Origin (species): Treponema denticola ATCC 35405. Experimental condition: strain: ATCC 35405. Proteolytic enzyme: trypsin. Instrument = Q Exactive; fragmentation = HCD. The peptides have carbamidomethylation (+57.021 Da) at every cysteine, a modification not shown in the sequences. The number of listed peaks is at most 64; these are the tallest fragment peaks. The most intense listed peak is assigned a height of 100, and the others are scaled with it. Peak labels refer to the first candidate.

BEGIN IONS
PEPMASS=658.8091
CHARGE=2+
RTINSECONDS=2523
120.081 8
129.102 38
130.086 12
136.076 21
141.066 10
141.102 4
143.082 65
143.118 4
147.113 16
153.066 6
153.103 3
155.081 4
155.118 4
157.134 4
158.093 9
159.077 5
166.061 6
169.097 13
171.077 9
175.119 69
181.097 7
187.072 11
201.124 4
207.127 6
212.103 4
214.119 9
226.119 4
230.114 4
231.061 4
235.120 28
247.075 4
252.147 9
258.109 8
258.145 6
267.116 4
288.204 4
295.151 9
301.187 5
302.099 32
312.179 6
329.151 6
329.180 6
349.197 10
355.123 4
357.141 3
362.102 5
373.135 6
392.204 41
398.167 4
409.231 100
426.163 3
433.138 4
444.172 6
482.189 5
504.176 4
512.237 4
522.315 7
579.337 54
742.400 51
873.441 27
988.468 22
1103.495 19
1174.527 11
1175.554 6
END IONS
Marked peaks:
y3: 409.231
y1: 175.119
b2: 143.082
y5: 579.337
y6: 742.400
y3-NH3: 392.204
internal ADD: 302.099
internal PH: 235.120
y7: 873.441
y8: 988.468
imm Y: 136.076
y9: 1103.495
internal AD: 187.072
y10: 1174.527
y1-NH3: 158.093
b3: 214.119
y2-NH3: 295.151
internal AAD: 258.109
y4: 522.315
internal AADD: 373.135
b5: 444.172
y2: 312.179
internal DDM: 362.102
internal AD-CO: 159.077
internal ADDM: 433.138
internal DD: 231.061
internal DM: 247.075
b5-H2O: 426.163
Assignment: AAADDMYGIPHR
Est. probability: 0.99
Other candidates: n/a
Elemental formula: C56H85N17O18S
Calculated mass: 1315.5979 Da
Error: +4.3 ppm
Share of listed intensity explained: 72%
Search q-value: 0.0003
Protein match: Coenzyme A disulfide reductase, putative (TDE_0153, Q73RD6)
Organism: Treponema denticola
Observed mass: 1315.604 Da
Order taken from the database: none